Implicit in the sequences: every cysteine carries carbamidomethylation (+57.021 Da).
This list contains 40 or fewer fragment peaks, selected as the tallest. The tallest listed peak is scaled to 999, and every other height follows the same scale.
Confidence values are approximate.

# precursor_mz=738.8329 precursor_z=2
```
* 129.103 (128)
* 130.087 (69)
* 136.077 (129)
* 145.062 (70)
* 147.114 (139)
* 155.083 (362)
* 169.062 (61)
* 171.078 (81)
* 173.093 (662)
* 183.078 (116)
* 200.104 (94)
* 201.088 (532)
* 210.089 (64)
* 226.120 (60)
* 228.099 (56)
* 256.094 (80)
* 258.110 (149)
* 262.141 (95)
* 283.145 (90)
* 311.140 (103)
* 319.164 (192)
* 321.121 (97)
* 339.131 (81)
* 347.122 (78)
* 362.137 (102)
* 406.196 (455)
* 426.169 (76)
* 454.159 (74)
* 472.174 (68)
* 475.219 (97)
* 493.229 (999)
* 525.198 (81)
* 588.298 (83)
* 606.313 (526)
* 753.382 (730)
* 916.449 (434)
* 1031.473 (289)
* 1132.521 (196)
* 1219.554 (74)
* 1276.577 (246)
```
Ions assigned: [(129.103, "y1-H2O"), (130.087, "y1-NH3"), (136.077, "imm(Y)"), (145.062, "int. GS"), (147.114, "y1"), (173.093, "a2"), (183.078, "b2-H2O"), (201.088, "b2"), (258.110, "b3"), (262.141, "y2"), (283.145, "int. YF-CO"), (311.140, "int. YF"), (319.164, "y3"), (347.122, "int. SSGD"), (406.196, "y4"), (426.169, "int. DYF"), (475.219, "y5-H2O"), (493.229, "y5"), (588.298, "y6-H2O"), (606.313, "y6"), (753.382, "y7"), (916.449, "y8"), (1031.473, "y9"), (1132.521, "y10"), (1219.554, "y11"), (1276.577, "y12")]
Candidate: AQ[Deamidated]GSTDYFLSSGDK, near certain, 99%
Elemental formula: C63H93N15O26
Matched intensity: 83%
Protein match: Phytanoyl-CoA dioxygenase domain-containing protein 1 (PHYHD1, Q5SRE7)
Location: 63-76
Protein's organism: Homo sapiens
Neutral mass: 1475.651 Da
Order taken from the database: A1-Q2

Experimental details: Organism: Homo sapiens. Digest: trypsin. The experiment used HCD for fragmentation.